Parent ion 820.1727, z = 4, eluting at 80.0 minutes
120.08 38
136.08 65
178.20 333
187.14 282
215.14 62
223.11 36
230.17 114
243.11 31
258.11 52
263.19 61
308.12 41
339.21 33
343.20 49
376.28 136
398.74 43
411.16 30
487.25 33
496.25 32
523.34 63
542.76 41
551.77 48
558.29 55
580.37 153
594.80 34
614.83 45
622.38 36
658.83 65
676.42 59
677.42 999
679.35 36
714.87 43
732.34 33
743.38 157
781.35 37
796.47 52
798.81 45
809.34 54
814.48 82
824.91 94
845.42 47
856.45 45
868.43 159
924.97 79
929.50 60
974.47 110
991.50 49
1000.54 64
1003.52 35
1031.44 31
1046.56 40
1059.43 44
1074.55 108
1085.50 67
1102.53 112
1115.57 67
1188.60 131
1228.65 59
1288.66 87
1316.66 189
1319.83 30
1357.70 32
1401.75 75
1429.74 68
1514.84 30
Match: TIQELDRFANQILSYGAELDADHPGFK[TMT6plex]
Certainty: 99%
Lower-ranked matches: none
PTMs: a TMT 6/10/11-plex tag on K27
Cleavages seen: 22 of 26
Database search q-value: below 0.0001
Neutral mass: 3276.662 Da
Order not shown by the fragments: T1-I2, E4-R7
Fragment ions: 120.08 (immonium F), 136.08 (immonium Y), 187.14 (a2), 215.14 (b2), 230.17 (cleaved tag), 243.11 (int. NQ), 258.11 (int. QE), 308.12 (int. SYG), 339.21 (y4(2+)), 343.20 (b3), 376.28 (y1), 523.34 (y2), 558.29 (y8(2+)), 580.37 (y3), 594.80 (b10(2+)), 614.83 (y9(2+)), 658.83 (b11(2+)), 677.42 (y4), 679.35 (y10(2+)), 714.87 (y11(2+)), 743.38 (y12(2+)), 814.48 (y5), 824.91 (y13(2+)), 856.45 (b7), 868.43 (y14(2+)), 924.97 (y15(2+)), 929.50 (y6), 1000.54 (y7), 1003.52 (b8), 1046.56 (a9), 1074.55 (b9), 1115.57 (y8), 1188.60 (b10), 1228.65 (y9), 1288.66 (a11), 1316.66 (b11), 1357.70 (y10), 1401.75 (a12), 1429.74 (b12)

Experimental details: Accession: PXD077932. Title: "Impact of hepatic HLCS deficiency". The analysed material came from Mus musculus. Sample conditions: run type: fraction series; material: liver; genotype: Hlcs floxed; time: 24 h fasted; tmt mix: eGFP-injected control and iCre-injected Hlcs liver knockout; fraction: 24. Digestion protease: trypsin. Spectra from Orbitrap Fusion Lumos, fragmentation method HCD.